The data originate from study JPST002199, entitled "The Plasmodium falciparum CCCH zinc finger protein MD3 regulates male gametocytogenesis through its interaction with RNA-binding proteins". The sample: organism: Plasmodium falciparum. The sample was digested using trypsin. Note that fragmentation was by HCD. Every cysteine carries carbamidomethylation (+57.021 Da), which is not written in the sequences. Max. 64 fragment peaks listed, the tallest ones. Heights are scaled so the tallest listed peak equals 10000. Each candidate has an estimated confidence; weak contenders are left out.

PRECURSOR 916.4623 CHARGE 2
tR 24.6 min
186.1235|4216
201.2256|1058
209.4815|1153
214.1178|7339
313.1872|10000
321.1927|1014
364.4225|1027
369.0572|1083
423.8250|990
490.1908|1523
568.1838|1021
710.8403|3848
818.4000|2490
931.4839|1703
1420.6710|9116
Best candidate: NVVVPYNDIGNKNEEK, probability 90%
PTMs: none; Calculated monoisotopic mass: 1830.9112 Da; Explained intensity: 85%; Measured neutral mass: 1830.910 Da; Stretches of unproven order: N1-V2, P5-D8, G10-K16
Ions assigned: 186.1235 = a2, 214.1178 = b2, 313.1872 = b3, 490.1908 = internal PYND, 710.8403 = y12++, 818.4000 = y7, 931.4839 = y8, 1420.6710 = y12